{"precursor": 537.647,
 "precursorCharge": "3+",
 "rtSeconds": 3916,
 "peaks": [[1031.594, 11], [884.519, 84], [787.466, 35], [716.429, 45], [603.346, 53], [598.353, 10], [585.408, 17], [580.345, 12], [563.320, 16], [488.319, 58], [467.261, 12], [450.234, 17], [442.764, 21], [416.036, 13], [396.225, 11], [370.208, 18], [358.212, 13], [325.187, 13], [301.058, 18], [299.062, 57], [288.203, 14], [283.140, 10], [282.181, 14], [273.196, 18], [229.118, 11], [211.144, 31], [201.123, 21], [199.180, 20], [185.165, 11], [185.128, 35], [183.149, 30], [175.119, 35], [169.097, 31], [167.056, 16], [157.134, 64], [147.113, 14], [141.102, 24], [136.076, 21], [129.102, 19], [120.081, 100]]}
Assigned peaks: imm(F) 120.081 | internal PA-CO 141.102 | a2 157.134 | internal PA 169.097 | y1 175.119 | internal PL-CO 183.149 | b2 185.128 | internal SL 201.123 | internal PL 211.144 | internal LD 229.118 | internal PAL 282.181 | internal ANP 283.140 | y2 288.203 | internal NPL 325.187 | internal PLF 358.212 | b4 370.208 | internal IANP 396.225 | y8 2+ 442.764 | b5-NH3 450.234 | b5 467.261 | y4 488.319 | b6-NH3 563.320 | b6 580.345 | y5 603.346 | y6 716.429 | y7 787.466 | y8 884.519 | y9 1031.594
First choice: AIANPLFPALDSLLR (almost certain)
Monoisotopic mass: 1609.9192 Da | Intensity explained: 78% | Cleavages seen: 11 of 14 | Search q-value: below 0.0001 | Source protein: Chromosome partition protein MukE (mukE, B6ERZ8) | Protein positions: 8-22 | Taxon: Aliivibrio salmonicida | Precursor neutral mass: 1609.919 Da | Stretches of unproven order: A1-I2, A3-N4, S12-L13

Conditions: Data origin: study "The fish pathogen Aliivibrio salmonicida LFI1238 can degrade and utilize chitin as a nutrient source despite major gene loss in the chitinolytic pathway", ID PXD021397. Species of origin: Aliivibrio salmonicida LFI1238. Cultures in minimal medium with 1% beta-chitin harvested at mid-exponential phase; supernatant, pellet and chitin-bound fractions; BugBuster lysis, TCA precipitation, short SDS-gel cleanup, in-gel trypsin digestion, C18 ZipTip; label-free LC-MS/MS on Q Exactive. Conditions of this sample: strain: LFI1238; medium: minimal medium with 1% beta-chitin as sole carbon source; time: mid-exponential phase. Cleaved with trypsin. Data were collected with HCD fragmentation on Q Exactive.